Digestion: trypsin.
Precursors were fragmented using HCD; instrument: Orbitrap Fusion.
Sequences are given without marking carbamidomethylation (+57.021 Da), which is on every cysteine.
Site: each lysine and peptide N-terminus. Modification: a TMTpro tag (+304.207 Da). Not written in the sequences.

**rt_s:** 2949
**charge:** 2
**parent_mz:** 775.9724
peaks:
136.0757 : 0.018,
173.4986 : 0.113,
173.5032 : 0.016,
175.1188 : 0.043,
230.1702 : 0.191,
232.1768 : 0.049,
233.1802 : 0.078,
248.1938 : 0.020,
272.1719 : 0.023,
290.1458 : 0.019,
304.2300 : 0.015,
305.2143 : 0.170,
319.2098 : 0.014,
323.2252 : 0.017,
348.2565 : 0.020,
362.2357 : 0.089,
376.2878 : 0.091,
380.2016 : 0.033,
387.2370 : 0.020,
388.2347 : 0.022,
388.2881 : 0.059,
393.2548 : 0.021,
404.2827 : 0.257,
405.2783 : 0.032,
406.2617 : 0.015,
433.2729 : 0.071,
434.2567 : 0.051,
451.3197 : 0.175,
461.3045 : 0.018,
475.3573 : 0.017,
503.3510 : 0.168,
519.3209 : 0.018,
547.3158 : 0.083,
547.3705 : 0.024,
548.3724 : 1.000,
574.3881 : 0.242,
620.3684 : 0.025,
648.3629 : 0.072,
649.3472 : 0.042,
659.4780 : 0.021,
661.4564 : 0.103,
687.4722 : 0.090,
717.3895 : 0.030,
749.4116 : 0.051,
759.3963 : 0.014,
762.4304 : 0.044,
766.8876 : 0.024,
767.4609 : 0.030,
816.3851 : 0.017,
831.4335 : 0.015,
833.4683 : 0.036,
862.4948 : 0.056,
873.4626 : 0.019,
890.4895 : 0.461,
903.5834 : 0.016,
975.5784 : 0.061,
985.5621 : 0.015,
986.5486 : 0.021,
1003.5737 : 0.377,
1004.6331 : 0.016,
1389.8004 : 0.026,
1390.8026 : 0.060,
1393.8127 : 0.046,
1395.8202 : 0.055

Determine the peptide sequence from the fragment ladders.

The precursor ion at m/z 775.9724 carries charge 2+, so its neutral mass is 1549.930 Da.

y-ion ladder, read starting at the C-terminus, from H2O plus a proton (19.018):
y1 451.3197: +432.3019 = K(+304.21)
y2 548.3724: +97.0527 = P
y3 661.4564: +113.0840 = L/I
y5 903.5834: +242.1270 = a gap that may be E + L/I (this step gives no order)
y6 1004.6331: +101.0497 = T
Remaining mass between the last y ion and MH+: 546.30 = a gap that may be N + Q, after taking off the terminal +304.21 (this step gives no order)

For the b series, read from the N-terminus and start from a proton (1.007):
b1 362.2357: +361.2284 = G with the terminal +304.21
b2 433.2729: +71.0372 = A
b3 547.3158: +114.0429 = N
b4 648.3629: +101.0471 = T
b6 890.4895: +242.1266 = a gap that may be E + L/I (this step gives no order)
b7 1003.5737: +113.0842 = L/I
Delta mass, final b ion to full peptide (MH+ minus water): 529.35 = a gap that may be K(+304.21) + P (this step gives no order)

These singly charged ions give only part of the sequence: GANT<242.1266>LPK. Read L as L or I.

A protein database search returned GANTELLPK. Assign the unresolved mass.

EL weighs 242.127, for the gap of 242.1266.
Total: 1549.932 Da calculated, 1549.930 Da from the precursor.

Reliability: high, 99%
Labelled peaks: cleaved tag (305.2143), b1 (362.2357), a2 (405.2783), b2 (433.2729), y1 (451.3197), a3 (519.3209), b3 (547.3158), y2 (548.3724), a4 (620.3684), b4 (648.3629), y3 (661.4564), b5-H2O (759.3963), parent-NH3++ (767.4609), a6 (862.4948), b6-NH3 (873.4626), b6 (890.4895), y5 (903.5834), a7 (975.5784), b7-H2O (985.5621), b7-NH3 (986.5486), b7 (1003.5737), y6 (1004.6331)